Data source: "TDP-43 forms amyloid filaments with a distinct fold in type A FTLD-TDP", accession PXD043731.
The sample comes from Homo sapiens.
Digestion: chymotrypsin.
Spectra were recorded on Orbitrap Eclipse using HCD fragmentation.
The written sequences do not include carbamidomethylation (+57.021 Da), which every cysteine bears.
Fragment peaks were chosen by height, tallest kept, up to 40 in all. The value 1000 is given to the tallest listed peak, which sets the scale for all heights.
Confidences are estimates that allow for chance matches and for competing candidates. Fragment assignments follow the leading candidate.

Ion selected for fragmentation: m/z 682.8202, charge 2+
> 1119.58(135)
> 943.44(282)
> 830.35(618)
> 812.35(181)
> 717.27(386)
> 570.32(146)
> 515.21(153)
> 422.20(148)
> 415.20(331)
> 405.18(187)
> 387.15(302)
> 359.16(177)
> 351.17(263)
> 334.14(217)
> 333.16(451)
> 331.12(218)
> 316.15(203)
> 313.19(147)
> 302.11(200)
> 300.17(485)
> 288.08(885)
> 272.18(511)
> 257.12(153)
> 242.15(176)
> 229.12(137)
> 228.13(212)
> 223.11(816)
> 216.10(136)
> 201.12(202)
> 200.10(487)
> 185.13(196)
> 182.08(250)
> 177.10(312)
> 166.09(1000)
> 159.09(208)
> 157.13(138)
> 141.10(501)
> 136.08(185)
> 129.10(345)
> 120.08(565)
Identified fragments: y1 +F at 166.09, y2 +G at 223.11, y3 +Q at 351.17, y4 +A at 422.20, b3 +DGD at 288.08, b4 +V at 387.15, b5 +Q at 515.21, b7 +SD at 717.27, b8 +I at 830.35, b9 +L at 943.44, y3-H2O at 333.16, y3-NH3 at 334.14, y4-NH3 at 405.18, b8-H2O at 812.35, a4 at 359.16, int. LA-CO at 157.13, int. LA at 185.13, int. AQ at 200.10, int. DI-CO at 201.12, int. QS at 216.10, int. VQ at 228.13, int. DI at 229.12, int. AQG at 257.12, int. LAQ at 313.19, int. SDI at 316.15, int. QSD at 331.12, immonium F at 120.08
Assignment: DGDVQSDILAQGF [very strong, 99%]
Modified residues: none
Chemical formula: C58H89N15O23
Theoretical neutral mass: 1363.6256 Da
Error: +0.2 ppm
Matched intensity: 70%
Backbone bonds with an ion: 9 of 12
From protein: Isocitrate dehydrogenase [NADP], mitochondrial (IDH2, P48735)
Protein positions: 312-324
Neutral mass: 1363.626 Da
Order not fixed by the main ion series: D1-D3, S6-D7